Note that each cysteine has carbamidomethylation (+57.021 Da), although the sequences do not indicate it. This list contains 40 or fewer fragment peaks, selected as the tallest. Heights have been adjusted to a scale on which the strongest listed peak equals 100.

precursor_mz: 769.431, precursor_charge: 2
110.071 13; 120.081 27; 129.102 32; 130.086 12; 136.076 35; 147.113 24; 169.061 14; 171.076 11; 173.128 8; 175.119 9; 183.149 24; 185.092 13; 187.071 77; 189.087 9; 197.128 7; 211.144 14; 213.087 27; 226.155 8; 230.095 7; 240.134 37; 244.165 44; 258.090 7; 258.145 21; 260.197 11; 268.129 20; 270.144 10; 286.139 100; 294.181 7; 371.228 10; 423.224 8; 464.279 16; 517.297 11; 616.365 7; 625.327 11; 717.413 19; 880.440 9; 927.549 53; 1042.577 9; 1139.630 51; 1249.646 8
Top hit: EGVLPDPITVQEIK (high)
Formula: C69H116N16O23
Theoretical neutral mass: 1536.8399 Da
Share of listed intensity explained: 68%
Observed mass: 1536.847 Da
Residues the ladder does not order: E1-G2, P7-I8, Q11-E12
Interpreted peaks: 286.139 = b3+; 187.071 = b2+; 927.549 = y8+; 1139.630 = y10+; 129.102 = y1-H2O+; 213.087 = internal PD; 183.149 = internal LP-CO; 147.113 = y1+; 258.145 = a3+; 268.129 = b3-H2O+; 717.413 = y6+; 464.279 = y8++; 169.061 = b2-H2O+; 211.144 = internal LP; 185.092 = internal PD-CO; 130.086 = y1-NH3+; 517.297 = y4+; 260.197 = y2+; 371.228 = y3-H2O+; 1042.577 = y9+; 423.224 = internal LPDP; 616.365 = y5+

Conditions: Proteins were digested with trypsin. Acquisition details: instrument Q Exactive, fragmentation HCD.